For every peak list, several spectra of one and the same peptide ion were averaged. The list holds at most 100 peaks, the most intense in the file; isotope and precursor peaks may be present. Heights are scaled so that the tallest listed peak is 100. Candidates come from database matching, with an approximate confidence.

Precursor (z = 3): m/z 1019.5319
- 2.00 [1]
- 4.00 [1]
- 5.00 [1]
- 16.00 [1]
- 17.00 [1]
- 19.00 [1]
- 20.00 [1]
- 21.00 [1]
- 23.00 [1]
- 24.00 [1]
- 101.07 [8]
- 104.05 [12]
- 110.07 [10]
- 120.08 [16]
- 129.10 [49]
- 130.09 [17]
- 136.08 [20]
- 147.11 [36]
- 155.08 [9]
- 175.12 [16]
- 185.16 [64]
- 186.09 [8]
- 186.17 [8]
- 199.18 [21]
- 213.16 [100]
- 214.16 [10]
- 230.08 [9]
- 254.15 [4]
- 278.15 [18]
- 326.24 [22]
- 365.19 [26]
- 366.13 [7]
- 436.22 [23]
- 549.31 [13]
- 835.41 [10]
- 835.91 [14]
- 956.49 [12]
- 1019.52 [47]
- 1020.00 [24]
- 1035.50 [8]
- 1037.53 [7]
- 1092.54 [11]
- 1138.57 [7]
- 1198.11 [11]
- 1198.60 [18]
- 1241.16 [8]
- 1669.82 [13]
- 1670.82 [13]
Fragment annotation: 101.07 is imm Q, 104.05 is imm M, 129.10 is y1-18, 130.09 is y1-17, 136.08 is imm Y, 147.11 is y1, 155.08 is internal PG, 185.16 is a2, 186.09 is internal QG, 186.17 is a2 isotope, 213.16 is b2, 214.16 is b2 isotope, 230.08 is internal DN, 278.15 is y2, 326.24 is b3, 365.19 is y3, 366.13 is internal SDY, 436.22 is y4, 549.31 is y5, 835.41 is y16^2+, 835.91 is y16^2+ isotope, 1037.53 is y19^2+, 1138.57 is y21^2+, 1198.11 is b22^2+, 1198.60 is y11, 1669.82 is y16, 1670.82 is y16 isotope
Proposed peptides: {"VLLLDNLSDYIKPGMSVEAIQGIIASMK and a potassium ion in place of a proton (+37.956 Da), position not fixed by the fragments": "fairly high"}
Source protein: Pole-localizer protein TmaR (tmaR, P0A8M6)
Location: 42-69
Species: Escherichia coli

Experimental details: Taxon: Escherichia coli. These are HCD spectra.